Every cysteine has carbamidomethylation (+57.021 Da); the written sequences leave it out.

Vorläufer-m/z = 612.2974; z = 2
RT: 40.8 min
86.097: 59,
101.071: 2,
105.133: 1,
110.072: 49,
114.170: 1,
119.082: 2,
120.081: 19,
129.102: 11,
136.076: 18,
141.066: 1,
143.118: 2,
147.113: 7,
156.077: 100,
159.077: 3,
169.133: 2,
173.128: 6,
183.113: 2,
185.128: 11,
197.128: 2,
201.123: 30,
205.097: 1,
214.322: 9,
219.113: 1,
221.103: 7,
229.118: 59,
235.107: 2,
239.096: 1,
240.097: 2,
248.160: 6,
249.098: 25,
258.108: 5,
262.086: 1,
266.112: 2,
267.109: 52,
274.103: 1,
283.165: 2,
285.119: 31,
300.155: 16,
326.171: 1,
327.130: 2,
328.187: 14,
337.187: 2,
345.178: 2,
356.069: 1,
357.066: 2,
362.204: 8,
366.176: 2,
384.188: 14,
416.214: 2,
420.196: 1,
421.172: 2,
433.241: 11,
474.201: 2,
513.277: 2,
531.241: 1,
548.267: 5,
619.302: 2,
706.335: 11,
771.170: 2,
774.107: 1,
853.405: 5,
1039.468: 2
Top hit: IADAFSADANTK (almost certain)
Precursor mass error: -2.2 ppm | Share of listed intensity explained: 29% | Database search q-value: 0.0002 | Protein match: Phosphoglycerate kinase (PGK1, P00560) | Neutral mass: 1222.580 Da | Specificity: one end was not made by the enzyme
Marked peaks:
86.097: 59 "Imm-L/I",
101.071: 2 "?",
105.133: 1 "?",
110.072: 49 "?",
114.170: 1 "?",
119.082: 2 "?",
120.081: 19 "Imm-F",
129.102: 11 "y1-H2O",
136.076: 18 "?",
141.066: 1 "?",
143.118: 2 "?",
147.113: 7 "y1",
156.077: 100 "?",
159.077: 3 "?",
169.133: 2 "?",
173.128: 6 "?",
183.113: 2 "?",
185.128: 11 "b2",
197.128: 2 "?",
201.123: 30 "?",
205.097: 1 "?",
214.322: 9 "?",
219.113: 1 "?",
221.103: 7 "?",
229.118: 59 "?",
235.107: 2 "?",
239.096: 1 "?",
240.097: 2 "?",
248.160: 6 "y2",
249.098: 25 "?",
258.108: 5 "int. ADA",
262.086: 1 "?",
266.112: 2 "?",
267.109: 52 "?",
274.103: 1 "int. SAD",
283.165: 2 "?",
285.119: 31 "?",
300.155: 16 "b3",
326.171: 1 "?",
327.130: 2 "?",
328.187: 14 "?",
337.187: 2 "?",
345.178: 2 "y3-NH3",
356.069: 1 "?",
357.066: 2 "?",
362.204: 8 "y3",
366.176: 2 "?",
384.188: 14 "?",
416.214: 2 "y4-NH3",
420.196: 1 "?",
421.172: 2 "int. DAFS",
433.241: 11 "y4",
474.201: 2 "?",
513.277: 2 "?",
531.241: 1 "y5-NH3",
548.267: 5 "y5",
619.302: 2 "y6",
706.335: 11 "y7",
771.170: 2 "?",
774.107: 1 "?",
853.405: 5 "y8",
1039.468: 2 "y10"

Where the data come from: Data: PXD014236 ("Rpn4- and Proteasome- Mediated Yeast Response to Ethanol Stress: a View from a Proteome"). The biological material was derived from Saccharomyces cerevisiae. Cells lysed by sonication in ProteaseMAX, reduced, alkylated, trypsin digested, desalted on Oasis HLB. Nano LC C18 (120 min gradient) on Q Exactive HF, DDA top 15. Sample details: medium: YPD. Proteins were digested with trypsin. What were the spectra measured on? Q Exactive HF.